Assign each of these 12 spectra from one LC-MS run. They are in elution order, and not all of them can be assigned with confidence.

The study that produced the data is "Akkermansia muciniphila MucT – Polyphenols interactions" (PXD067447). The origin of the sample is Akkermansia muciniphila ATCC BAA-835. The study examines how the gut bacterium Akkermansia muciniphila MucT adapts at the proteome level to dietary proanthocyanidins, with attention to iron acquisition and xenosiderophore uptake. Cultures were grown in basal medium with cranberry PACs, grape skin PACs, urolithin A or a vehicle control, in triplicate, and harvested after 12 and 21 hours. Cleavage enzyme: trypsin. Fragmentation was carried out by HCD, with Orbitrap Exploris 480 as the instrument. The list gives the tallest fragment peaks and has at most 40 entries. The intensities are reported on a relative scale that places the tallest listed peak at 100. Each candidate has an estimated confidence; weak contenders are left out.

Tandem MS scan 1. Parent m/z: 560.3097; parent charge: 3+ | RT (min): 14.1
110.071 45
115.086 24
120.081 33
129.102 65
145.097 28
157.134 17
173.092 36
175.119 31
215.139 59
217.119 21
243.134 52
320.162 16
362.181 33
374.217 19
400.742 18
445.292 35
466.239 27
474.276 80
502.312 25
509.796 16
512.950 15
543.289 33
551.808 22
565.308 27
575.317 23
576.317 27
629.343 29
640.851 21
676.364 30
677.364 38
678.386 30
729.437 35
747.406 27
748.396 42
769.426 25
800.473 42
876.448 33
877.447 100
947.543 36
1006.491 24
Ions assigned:
175.119: y1 +R
466.239: y4 +SGF
565.308: y5 +V
678.386: y6 +L
512.950: y13^3
362.181: y3-17
115.086: a2
120.081: Imm-F
First choice: AATDKEKEKLVSGFR
Match probability: 90%
Other contenders: -
Mods: none; Calculated mass: 1677.9050 Da; Cleavages seen: 5 of 14; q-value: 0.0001; Order not shown by the fragments: T3-K9, S12-F14

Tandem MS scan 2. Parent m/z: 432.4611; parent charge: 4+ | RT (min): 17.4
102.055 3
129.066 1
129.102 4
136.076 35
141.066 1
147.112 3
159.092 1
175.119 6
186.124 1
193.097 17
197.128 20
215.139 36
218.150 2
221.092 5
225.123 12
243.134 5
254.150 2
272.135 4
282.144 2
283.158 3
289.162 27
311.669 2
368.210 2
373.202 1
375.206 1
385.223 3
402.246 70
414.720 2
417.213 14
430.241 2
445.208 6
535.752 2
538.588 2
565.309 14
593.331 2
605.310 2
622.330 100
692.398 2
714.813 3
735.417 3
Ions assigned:
147.112: y1 +K
375.206: y3 +PM
535.752: y9^2
714.813: y12^2 +DGW
538.588: y14^3 +GK
129.102: y1-18
102.055: Imm-E
159.092: Imm-W
First choice: LGKDGWDVSHQEPMK
Match probability: 85%
Other contenders: -
Mods: none; Calculated mass: 1725.8145 Da; Cleavages seen: 5 of 14; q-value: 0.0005; Order not shown by the fragments: G2-K3, D4-W6, D7-E12, P13-M14
Looks chimeric with: ELGYINR, 2+, precursor 432.73. Ions: y1 175.119, b2 243.134, y2 289.162, y3 402.246, y4 565.309, y5 622.330, y6 735.417

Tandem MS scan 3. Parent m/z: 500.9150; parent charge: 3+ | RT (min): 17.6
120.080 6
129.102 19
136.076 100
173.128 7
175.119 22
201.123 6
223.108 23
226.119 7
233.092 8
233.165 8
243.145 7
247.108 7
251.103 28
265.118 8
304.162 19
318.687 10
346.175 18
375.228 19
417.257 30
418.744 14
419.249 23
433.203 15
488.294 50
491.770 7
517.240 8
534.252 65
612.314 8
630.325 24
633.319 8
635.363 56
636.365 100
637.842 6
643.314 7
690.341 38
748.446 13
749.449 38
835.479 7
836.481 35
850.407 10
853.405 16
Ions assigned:
175.119: y1 +R
304.162: y2 +E
433.203: y3 +E
534.252: y4 +T
633.319: y5 +V
690.341: y6 +G
853.405: y7 +Y
517.240: b4-18
630.325: b5-18
850.407: b7-18
265.118: a2
136.076: Imm-Y
First choice: EYNKIYGVTEER
Match probability: 99%
Other contenders: -
Mods: none; Calculated mass: 1499.7256 Da; Cleavages seen: 7 of 11; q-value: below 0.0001; Order not shown by the fragments: E1-I5
Looks chimeric with: YSIFAGGKR, 2+, precursor 499.78. Ions: b2 251.103, y4 417.257, y5 488.294, y6 635.363, y7 748.446, y8 835.479

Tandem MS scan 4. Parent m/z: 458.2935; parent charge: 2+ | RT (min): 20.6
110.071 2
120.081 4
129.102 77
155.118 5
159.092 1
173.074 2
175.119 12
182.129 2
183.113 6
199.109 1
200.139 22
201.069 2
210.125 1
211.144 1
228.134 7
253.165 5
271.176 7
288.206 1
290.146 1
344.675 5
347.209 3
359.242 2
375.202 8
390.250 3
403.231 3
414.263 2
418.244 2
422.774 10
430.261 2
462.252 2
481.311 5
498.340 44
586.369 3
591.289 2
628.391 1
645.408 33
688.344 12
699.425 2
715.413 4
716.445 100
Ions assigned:
175.119: y1 +R
288.206: y2 +L
498.340: y4 +PI
645.408: y5 +F
716.445: y6 +A
422.774: y7^2 +K
200.139: b2 +AK
271.176: b3 +A
418.244: b4 +F
481.311: y4-17
699.425: y6-17
414.263: y7-17^2
182.129: b2-18
183.113: b2-17
253.165: b3-18
390.250: a4
211.144: int PI
347.209: int KAF
120.081: Imm-F
First choice: AKAFPILR
Match probability: 99%
Other contenders: -
Mods: none; Calculated mass: 914.5702 Da; Cleavages seen: 6 of 7; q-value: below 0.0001; Order not shown by the fragments: P5-I6

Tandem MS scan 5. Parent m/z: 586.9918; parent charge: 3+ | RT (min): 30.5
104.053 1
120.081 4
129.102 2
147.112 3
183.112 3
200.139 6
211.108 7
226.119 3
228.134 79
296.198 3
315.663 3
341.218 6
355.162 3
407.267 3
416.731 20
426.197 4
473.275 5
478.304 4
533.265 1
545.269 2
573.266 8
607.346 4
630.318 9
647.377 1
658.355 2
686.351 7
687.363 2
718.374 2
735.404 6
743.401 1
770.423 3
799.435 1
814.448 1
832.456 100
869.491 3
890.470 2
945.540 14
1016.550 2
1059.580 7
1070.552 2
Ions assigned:
533.265: y5
630.318: y6 +P
315.663: y6^2
743.401: y7 +L
890.470: y8 +F
770.423: b8
869.491: b9 +V
1016.550: b10 +F
104.053: Imm-M
120.081: Imm-F
First choice: KVVGAPSMVFLPDGSVR
Match probability: 90%
Other contenders: -
Mods: none; Calculated mass: 1757.9498 Da; Cleavages seen: 5 of 16; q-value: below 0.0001; Order not shown by the fragments: K1-M8, D13-R17
Looks chimeric with: INIPQEAFIK, 2+, precursor 586.84. Ions: y1 147.112, b2 228.134, b3 341.218, y3 407.267, y4 478.304, y5 607.346, y6 735.404, y7 832.456, y8 945.540, y9 1059.580

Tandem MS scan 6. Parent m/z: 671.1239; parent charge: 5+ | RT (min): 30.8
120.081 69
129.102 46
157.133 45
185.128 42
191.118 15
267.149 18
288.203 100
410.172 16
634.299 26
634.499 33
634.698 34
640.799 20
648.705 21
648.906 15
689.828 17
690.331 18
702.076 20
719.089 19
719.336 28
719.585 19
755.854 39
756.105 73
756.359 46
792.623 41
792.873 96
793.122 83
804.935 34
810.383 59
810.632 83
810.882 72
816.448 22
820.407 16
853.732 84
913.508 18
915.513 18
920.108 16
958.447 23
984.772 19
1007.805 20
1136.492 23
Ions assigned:
288.203: y2 +IR
689.828: y10^2
853.732: y20^3
920.108: y22^3 +AK
958.447: y23^3 +D
634.299: y25^5 +FF
185.128: b2 +IA
157.133: a2
410.172: int FFD
120.081: Imm-F
634.499: y25^5+i
634.698: y25^5+2i
690.331: y10^2+i
First choice: IAFFDAKPYDRDSFNSVNEREFHYDIR
Match probability: 60%
Other contenders: -

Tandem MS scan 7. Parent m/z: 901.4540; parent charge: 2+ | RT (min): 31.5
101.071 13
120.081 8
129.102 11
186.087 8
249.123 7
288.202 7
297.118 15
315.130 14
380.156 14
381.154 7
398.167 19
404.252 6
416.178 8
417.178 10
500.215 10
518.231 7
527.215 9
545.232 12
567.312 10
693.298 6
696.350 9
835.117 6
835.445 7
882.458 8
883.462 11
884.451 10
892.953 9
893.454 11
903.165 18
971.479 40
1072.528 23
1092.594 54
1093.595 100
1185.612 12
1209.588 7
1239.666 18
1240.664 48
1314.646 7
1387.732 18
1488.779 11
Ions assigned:
404.252: y3 +KEK
567.312: y4 +Y
696.350: y5 +E
882.458: y7 +SV
1092.594: y9 +PL
1239.666: y10 +F
315.130: b3 +EGQ
416.178: b4 +T
129.102: y1-18
297.118: b3-18
398.167: b4-18
545.232: b5-18
101.071: Imm-Q
120.081: Imm-F
First choice: EGQTFFPLSVEYKEK
Match probability: 99%
Other contenders: -
Mods: none; Calculated mass: 1800.8934 Da; Cleavages seen: 8 of 14; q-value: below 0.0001; Order not shown by the fragments: E1-Q3, P7-L8, S9-V10, K13-K15

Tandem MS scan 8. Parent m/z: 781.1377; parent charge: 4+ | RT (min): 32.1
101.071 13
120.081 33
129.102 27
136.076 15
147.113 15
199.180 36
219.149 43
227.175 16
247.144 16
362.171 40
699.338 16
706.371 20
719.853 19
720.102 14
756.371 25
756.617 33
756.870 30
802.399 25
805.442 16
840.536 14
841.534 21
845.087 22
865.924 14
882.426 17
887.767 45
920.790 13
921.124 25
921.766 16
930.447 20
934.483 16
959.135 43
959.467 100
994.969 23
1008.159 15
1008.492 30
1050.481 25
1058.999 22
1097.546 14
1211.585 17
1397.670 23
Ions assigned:
147.113: y1 +K
845.087: y23^3
887.767: y24^3 +Q
920.790: y25^3 +V
959.135: y26^3 +D
1008.159: y27^3 +F
756.371: y27^4
247.144: b2 +VF
362.171: b3 +D
129.102: y1-18
219.149: a2
101.071: Imm-Q
120.081: Imm-F
756.617: y27^4+i
756.870: y27^4+2i
921.124: y25^3+i
959.467: y26^3+i
1008.492: y27^3+i
First choice: VFDVQEAEKRQSQAAAEEVMRQCQAAAK
Match probability: 60%
Other contenders: -
Looks chimeric with: ILQEEGYIWNYEVTGEGSKK, 3+, precursor 781.72. Ions: b2 227.175, y7 706.371, y8 805.442, y9 934.483, y10 1097.546, y11 1211.585, y12 1397.670

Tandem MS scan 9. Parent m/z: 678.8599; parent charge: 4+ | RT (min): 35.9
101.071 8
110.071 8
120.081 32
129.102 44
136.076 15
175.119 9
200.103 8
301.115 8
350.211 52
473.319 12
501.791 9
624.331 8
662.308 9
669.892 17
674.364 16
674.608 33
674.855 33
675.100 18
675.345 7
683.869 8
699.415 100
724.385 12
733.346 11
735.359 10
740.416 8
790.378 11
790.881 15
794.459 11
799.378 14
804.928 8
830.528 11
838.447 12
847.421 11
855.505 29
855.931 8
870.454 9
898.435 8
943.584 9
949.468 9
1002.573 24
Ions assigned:
175.119: y1 +R
473.319: y4 +KAV
699.415: y6 +PE
350.211: y6^2
855.505: y8 +GV
1002.573: y9 +F
501.791: y9^2
838.447: y22^3
200.103: b2 +QA
735.359: b13^2
855.931: b15^2 +QI
790.378: b14-18^2
790.881: b14-17^2
847.421: b15-17^2
949.468: b17-17^2
101.071: a1
674.364: precursor-18^4
674.608: precursor-17^4
120.081: Imm-F
136.076: Imm-Y
674.855: precursor-17^4+i
675.100: precursor-17^4+2i
675.345: precursor-17^4+3i
First choice: QAKEMGFSDKYLAQIFGVPEKAVR
Match probability: 90%
Other contenders: -
Mods: none; Calculated mass: 2711.4105 Da; Cleavages seen: 7 of 23; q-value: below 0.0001; Order not shown by the fragments: Q1-A2, K3-A13, Q14-I15, G17-V18, P19-E20, K21-V23

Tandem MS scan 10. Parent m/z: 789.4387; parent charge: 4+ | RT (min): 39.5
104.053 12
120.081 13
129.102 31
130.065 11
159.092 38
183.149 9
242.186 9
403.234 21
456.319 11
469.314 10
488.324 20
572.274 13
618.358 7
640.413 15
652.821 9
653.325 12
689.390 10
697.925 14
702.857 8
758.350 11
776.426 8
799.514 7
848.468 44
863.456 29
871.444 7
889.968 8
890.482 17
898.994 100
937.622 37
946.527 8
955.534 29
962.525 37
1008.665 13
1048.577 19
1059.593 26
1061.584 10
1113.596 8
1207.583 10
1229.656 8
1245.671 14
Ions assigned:
456.319: y4
937.622: y9
469.314: y9^2
1008.665: y10 +A
640.413: y13^2 +TGL
697.925: y14^2 +D
848.468: y17^2 +DGE
898.994: y18^2 +T
955.534: y19^2 +L
1048.577: y20^2 +W
242.186: b2 +LK
488.324: b4 +FV
799.514: b7 +PIT
1059.593: b9 +ME
1245.671: b10 +W
129.102: y1-18
890.482: y18-17^2
946.527: y19-18^2
572.274: int PITME
104.053: Imm-M
120.081: Imm-F
159.092: Imm-W
First choice: LKFVPITMEWLTDGEDTGLAPGKKAPVLK
Match probability: 90%
Other contenders: -
Mods: none; Calculated mass: 3153.7148 Da; Cleavages seen: 12 of 28; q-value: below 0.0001; Order not shown by the fragments: L1-K2, F3-V4, P5-T7, M8-E9, D13-E15, T17-L19, P21-A25, P26-K29

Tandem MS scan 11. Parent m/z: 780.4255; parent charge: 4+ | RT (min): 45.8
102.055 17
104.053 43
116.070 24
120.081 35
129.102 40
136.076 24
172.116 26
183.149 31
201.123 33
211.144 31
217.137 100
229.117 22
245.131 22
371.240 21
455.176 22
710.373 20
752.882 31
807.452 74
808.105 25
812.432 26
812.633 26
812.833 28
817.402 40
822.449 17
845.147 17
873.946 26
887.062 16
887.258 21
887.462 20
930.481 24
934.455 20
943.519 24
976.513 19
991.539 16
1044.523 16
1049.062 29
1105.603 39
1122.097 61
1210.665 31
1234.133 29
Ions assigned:
371.240: y3 +PVR
991.539: y19^2
1049.062: y20^2 +D
1105.603: y21^2 +L
1210.665: y23^2 +PL
807.452: y23^3
845.147: y24^3 +L
229.117: b2 +EV
455.176: b4-18
102.055: a1
201.123: a2
120.081: Imm-F
First choice: EVEDLLPLLDAEAVAARPKVEFAVGDPVR
Match probability: 90%
Other contenders: -
Mods: none; Calculated mass: 3117.6710 Da; Cleavages seen: 7 of 28; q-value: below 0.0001; Order not shown by the fragments: E1-V2, E3-L5, P7-L8, A11-D26, P27-R29

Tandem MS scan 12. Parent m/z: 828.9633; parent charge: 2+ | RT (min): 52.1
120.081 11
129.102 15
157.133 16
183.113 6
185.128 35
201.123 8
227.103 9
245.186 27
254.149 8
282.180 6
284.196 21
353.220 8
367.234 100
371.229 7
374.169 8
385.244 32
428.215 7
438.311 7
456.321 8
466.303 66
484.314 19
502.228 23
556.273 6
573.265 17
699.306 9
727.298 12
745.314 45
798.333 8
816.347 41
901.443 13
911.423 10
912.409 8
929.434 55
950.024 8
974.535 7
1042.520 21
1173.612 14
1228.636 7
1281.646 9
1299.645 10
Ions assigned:
245.186: y2 +IL
1173.612: y11
185.128: b2 +AL
284.196: b3 +V
385.244: b4 +T
484.314: b5 +V
1299.645: b13
367.234: b4-18
466.303: b5-18
1281.646: b13-18
157.133: a2
456.321: a5
183.113: int VT-18
201.123: int VT
227.103: int PE
374.169: int PEF
502.228: int PEFQ
573.265: int PEFQA
120.081: Imm-F
First choice: ALVTVPEFQAGDALIL
Match probability: 90%
Other contenders: -
Mods: none; Calculated mass: 1655.9134 Da; Cleavages seen: 6 of 15; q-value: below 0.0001; Order not shown by the fragments: A1-L2, P6-A13